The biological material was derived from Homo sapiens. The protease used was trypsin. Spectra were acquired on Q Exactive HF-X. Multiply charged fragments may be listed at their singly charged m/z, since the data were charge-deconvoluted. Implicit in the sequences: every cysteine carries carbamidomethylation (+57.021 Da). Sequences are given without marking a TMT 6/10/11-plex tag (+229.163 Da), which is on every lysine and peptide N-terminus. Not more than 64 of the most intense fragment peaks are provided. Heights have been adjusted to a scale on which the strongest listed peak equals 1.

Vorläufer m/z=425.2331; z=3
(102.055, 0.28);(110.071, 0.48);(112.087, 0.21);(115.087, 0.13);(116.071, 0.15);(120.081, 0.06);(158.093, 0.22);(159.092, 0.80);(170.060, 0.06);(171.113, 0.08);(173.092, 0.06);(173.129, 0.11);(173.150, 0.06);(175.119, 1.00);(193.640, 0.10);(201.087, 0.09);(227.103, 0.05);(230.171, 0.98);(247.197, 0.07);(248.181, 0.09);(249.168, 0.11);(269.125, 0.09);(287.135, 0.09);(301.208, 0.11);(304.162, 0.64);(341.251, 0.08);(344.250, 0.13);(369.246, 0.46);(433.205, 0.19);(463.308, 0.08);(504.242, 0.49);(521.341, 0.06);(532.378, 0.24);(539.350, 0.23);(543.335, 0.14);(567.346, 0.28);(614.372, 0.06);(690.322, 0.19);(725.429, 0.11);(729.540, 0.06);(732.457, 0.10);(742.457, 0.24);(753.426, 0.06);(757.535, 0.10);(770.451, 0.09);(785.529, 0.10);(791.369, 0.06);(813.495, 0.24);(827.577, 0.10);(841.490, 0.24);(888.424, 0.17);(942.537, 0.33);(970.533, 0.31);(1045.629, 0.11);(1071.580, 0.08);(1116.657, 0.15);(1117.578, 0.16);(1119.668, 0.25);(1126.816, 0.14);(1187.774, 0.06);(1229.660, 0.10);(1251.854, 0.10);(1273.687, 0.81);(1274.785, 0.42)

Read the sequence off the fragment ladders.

The precursor ion (m/z 425.2331, charge 3+) has a neutral mass of 1272.677 Da.

Series: y; read from: C-terminus; start: water plus a proton (19.018):
y1 175.119: +156.101 = R
y2 304.162: +129.043 = E
y3 433.205: +129.043 = E
y4 504.242: +71.037 = A
y5 690.322: +186.080 = W
y6 791.369: +101.047 = T
y7 888.424: +97.055 = P
Last y -> MH+ (whole peptide): 385.26 = R with the terminal +229.16

The b-ion series, read from the N-terminus, with a start of 1.007 (one proton):
b(n) 770.451: +769.444 = an unassigned stretch
b(n) 841.490: +71.039 = A
b(n) 970.533: +129.043 = E
Mass difference, last b ion to MH+ minus H2O: 285.14 = a gap, perhaps E + R, or V + W

The sequence assigned to this spectrum is RPTWAEER, and its computed mass is 1272.678 Da.

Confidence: near certain, 99%
Annotated peaks: 102.06 -> imm. E, 112.09 -> imm. R-NH3, 158.09 -> y1-NH3, 159.09 -> imm. W, 175.12 -> y1, 193.64 -> b1++, 230.17 -> cleaved tag, 287.14 -> y2-NH3, 304.16 -> y2, 433.21 -> y3, 504.24 -> y4, 567.35 -> b3-NH3, 690.32 -> y5, 742.46 -> a4, 753.43 -> b4-NH3, 770.45 -> b4, 791.37 -> y6, 813.50 -> a5, 841.49 -> b5, 888.42 -> y7, 942.54 -> a6, 970.53 -> b6, 1273.69 -> precursor